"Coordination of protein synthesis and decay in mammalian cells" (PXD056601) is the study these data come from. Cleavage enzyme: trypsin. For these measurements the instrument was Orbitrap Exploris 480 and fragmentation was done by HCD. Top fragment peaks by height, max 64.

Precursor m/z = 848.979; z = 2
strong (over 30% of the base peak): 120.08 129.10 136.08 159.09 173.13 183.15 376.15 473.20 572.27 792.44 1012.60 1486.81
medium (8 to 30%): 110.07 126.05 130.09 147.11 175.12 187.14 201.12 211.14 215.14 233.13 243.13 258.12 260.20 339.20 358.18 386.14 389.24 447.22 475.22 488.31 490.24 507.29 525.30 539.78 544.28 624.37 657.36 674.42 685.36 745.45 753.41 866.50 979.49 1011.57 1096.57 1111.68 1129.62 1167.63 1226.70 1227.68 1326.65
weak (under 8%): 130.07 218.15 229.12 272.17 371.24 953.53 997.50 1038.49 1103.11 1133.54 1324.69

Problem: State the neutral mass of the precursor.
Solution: The m/z less the proton mass (1.00728), all multiplied by 2, is 1695.943 Da.

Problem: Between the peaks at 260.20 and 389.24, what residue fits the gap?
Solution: The spacing comes out at 129.04. That corresponds to glutamate (E), residue mass 129.04.

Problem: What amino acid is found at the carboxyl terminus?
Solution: That is lysine (K).

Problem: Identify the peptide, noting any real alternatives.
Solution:
1) LPPYDVPGIASVVELK (high)

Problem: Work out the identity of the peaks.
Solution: 147.11 -> y(1) +K, 260.20 -> y(2) +L, 389.24 -> y(3) +E, 488.31 -> y(4) +V, 674.42 -> y(6) +SV, 745.45 -> y(7) +A, 1012.60 -> y(10) +PGI, 1111.68 -> y(11) +V, 1226.70 -> y(12) +D, 1486.81 -> y(14) +PY, 792.44 -> y(15)++ +P, 211.14 -> b(2) +LP, 685.36 -> b(6), 129.10 -> y(1)-H2O, 130.09 -> y(1)-NH3, 183.15 -> a(2), 657.36 -> a(6), 339.20 -> internal PGIA, 358.18 -> internal PPY, 376.15 -> internal PYD, 473.20 -> internal PPYD, 475.22 -> internal PYDV, 525.30 -> internal PGIASV, 572.27 -> internal PPYDV, 136.08 -> imm. Y

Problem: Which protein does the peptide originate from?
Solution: Nuclear pore complex protein Nup160 (Nup160, Q9Z0W3), residues 209 to 224.

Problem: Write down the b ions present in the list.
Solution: b2 and b6.

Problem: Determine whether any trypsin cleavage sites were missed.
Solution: The peptide contains none.